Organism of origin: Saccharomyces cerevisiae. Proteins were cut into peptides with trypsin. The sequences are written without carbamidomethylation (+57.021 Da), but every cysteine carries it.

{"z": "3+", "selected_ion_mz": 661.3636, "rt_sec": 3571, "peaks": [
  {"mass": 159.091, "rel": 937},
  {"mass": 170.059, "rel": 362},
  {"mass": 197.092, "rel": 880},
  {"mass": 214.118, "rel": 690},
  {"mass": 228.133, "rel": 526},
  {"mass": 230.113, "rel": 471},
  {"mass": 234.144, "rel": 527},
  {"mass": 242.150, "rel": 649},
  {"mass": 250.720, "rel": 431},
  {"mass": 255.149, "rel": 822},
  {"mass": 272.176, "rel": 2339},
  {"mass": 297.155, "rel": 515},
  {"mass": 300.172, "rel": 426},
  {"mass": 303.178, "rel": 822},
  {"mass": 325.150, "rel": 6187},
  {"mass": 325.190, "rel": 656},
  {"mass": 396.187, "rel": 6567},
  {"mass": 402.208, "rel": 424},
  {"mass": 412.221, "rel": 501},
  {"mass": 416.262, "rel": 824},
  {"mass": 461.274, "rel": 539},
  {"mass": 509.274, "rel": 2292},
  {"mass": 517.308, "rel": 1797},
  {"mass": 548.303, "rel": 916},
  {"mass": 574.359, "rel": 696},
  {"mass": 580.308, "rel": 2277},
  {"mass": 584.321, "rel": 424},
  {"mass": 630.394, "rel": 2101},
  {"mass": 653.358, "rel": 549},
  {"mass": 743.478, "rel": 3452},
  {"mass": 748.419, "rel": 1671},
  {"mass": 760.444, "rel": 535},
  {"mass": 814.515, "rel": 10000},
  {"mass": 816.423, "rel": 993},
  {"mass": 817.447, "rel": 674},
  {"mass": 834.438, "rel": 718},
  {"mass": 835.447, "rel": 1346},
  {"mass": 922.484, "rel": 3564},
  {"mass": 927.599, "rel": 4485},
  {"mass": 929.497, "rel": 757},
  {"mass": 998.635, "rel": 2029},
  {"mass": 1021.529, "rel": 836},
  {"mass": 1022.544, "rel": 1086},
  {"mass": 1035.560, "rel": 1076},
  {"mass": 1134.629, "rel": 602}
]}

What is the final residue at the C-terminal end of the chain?
Residue: lysine (K).

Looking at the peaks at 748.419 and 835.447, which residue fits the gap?
Taking the difference yields 87.028, in agreement with serine (S), residue mass 87.032.

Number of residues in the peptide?
Its length is 18 residues.

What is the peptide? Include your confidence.
#1 LQTQLSYLISSSLSNLSK 0.99

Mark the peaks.
234.144 -> y2+, 242.150 -> b2+, 325.190 -> b3-H2O+, 461.274 -> y4+, 548.303 -> y5+, 653.358 -> b6-H2O+, 748.419 -> y7+, 816.423 -> b7-H2O+, 817.447 -> y8-H2O+, 834.438 -> b7+, 835.447 -> y8+, 922.484 -> y9+, 929.497 -> b8-H2O+, 1035.560 -> y10+